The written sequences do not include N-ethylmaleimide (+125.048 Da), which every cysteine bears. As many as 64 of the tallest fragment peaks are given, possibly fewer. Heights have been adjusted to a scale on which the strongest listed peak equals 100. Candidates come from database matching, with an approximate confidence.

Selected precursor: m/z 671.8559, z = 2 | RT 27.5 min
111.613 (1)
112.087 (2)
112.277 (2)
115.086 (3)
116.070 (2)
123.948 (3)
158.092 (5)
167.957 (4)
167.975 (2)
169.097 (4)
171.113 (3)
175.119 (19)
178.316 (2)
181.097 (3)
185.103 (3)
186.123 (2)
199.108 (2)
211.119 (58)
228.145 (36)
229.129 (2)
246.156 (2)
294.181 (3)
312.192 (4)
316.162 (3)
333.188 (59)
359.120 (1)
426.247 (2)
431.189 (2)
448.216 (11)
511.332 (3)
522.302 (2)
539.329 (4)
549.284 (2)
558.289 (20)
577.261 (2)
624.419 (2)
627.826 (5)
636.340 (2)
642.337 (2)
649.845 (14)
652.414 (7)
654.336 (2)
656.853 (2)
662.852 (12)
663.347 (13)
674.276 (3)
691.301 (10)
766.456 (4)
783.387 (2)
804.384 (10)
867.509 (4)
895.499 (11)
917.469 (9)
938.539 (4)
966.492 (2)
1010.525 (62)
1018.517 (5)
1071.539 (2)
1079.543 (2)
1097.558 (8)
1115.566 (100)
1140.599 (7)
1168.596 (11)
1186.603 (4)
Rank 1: ARPTLINEDSAR 0.99
Formula: C55H95N19O20 | Monoisotopic mass: 1341.7001 Da | Matched intensity: 90% | Backbone bonds with an ion: 11 of 11 | Precursor neutral mass: 1341.697 Da
Explained peaks:
175.119	y1
246.156	y2
333.188	y3
448.216	y4
577.261	y5
691.301	y6
804.384	y7
917.469	y8
1018.517	y9
1115.566	y10
558.289	y10++
636.340	y11++
228.145	b2
426.247	b4
539.329	b5
652.414	b6
766.456	b7
895.499	b8
1010.525	b9
1097.558	b10
549.284	b10++
1168.596	b11
158.092	y1-NH3
229.129	y2-NH3
316.162	y3-NH3
431.189	y4-NH3
674.276	y6-NH3
627.826	y11-NH3++
211.119	b2-NH3
522.302	b5-NH3
1079.543	b10-H2O
511.332	a5
624.419	a6
867.509	a8
1140.599	a11
662.852	precursor-H2O++
663.347	precursor-NH3++
171.113	internal-PT-CO
181.097	internal-PT-H2O
199.108	internal-PT
294.181	internal-PTL-H2O
312.192	internal-PTL
359.120	internal-NED
112.087	imm R-NH3

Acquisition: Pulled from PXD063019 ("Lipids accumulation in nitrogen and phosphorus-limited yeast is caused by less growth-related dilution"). Species in the dataset: Yarrowia lipolytica and Rhodotorula toruloides. Recorded for this sample: strain: IFO0880; material: cells; method: label-free data-dependent acquisition, Orbitrap Fusion Lumos. Peptides were produced with trypsin as the protease. Fragmentation technique: HCD.